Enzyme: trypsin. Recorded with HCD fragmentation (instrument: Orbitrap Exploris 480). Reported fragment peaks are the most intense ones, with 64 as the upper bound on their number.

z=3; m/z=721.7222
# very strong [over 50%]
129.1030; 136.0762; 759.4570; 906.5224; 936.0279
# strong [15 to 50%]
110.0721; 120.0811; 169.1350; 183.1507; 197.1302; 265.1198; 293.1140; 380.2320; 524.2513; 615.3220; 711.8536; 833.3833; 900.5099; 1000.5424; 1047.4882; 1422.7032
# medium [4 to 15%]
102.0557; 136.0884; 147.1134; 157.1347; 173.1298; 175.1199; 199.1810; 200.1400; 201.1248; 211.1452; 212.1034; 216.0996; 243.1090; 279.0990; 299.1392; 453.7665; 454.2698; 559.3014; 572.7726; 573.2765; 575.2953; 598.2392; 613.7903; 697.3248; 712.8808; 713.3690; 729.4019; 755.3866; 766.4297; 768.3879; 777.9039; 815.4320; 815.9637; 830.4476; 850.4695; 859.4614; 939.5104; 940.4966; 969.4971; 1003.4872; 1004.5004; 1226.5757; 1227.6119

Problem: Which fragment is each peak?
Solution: 102.0557 [imm. E], 120.0811 [imm. F], 136.0762 [imm. Y], 175.1199 [y1], 183.1507 [internal PI-CO], 211.1452 [internal PI], 212.1034 [internal NP], 265.1198 [a2], 293.1140 [b2], 380.2320 [y6++], 453.7665 [y7++], 524.2513 [b10++], 572.7726 [b11++], 573.2765 [b6-H2O], 759.4570 [y6], 900.5099 [y16++], 906.5224 [y7], 936.0279 [y17++], 1000.5424 [y18++], 1047.4882 [b10]

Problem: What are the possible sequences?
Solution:
  YEAGLGRGENPIFPNIIFR (99%)

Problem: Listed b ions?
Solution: b2, b10 and b11.

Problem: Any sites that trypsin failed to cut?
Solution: Count: 1. Location: after R7.

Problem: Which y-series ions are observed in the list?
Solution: y1, y6, y7, y16, y17 and y18.

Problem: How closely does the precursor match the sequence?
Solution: The calculated value is m/z 721.7164, and the resulting error is +8.1 ppm.